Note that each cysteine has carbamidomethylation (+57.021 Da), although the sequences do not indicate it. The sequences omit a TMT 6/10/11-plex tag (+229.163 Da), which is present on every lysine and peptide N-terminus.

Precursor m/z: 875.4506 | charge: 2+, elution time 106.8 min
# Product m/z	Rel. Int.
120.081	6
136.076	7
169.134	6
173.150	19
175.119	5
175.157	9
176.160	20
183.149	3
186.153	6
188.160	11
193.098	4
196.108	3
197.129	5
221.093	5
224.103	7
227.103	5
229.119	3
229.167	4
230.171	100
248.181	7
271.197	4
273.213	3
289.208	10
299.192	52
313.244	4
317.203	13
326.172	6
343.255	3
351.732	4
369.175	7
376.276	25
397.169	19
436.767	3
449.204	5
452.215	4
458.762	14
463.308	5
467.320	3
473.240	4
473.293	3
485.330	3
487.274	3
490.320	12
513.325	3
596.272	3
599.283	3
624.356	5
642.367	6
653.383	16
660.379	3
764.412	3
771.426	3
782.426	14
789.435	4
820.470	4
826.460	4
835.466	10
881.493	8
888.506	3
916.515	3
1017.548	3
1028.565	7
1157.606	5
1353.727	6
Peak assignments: 376.276 -> y1 +K; 490.320 -> y2 +N; 653.383 -> y3 +Y; 782.426 -> y4 +E; 881.493 -> y5 +V; 1028.565 -> y6 +F; 1157.606 -> y7 +E; 1353.727 -> y9 +PV; 397.169 -> b1 +S(+79.97); 473.293 -> y2-NH3; 764.412 -> y4-H2O; 624.356 -> b4-H3PO4; 771.426 -> b5-H3PO4; 369.175 -> a1; 826.460 -> parent-H3PO4++; 326.172 -> internal PVE; 473.240 -> internal PVEF; 120.081 -> imm(F); 136.076 -> imm(Y); 230.171 -> whole tag
Suggested sequence: S(+79.97)PVEFVEYNK [99%]
Calculated mass: 1748.8792 Da; Precursor error: +4.3 ppm; Explained intensity: 47%; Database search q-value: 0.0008; Precursor neutral mass: 1748.887 Da; Order not shown by the fragments: P2-V3

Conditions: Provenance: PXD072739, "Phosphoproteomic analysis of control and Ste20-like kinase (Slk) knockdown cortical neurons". The sample is from Mus musculus. Recorded for this sample: material: cultured cortical neurons; time: 14-15 days in vitro; medium: Basal Medium Eagle with B-27, FBS, glucose, L-glutamine; extract: phosphopeptide enrichment; mixed conditions: control vector (channels 126-128C) and Slk knockdown shRNA (channels 129N-131). The proteins were cleaved with trypsin. Precursors were fragmented using HCD; instrument: Q Exactive.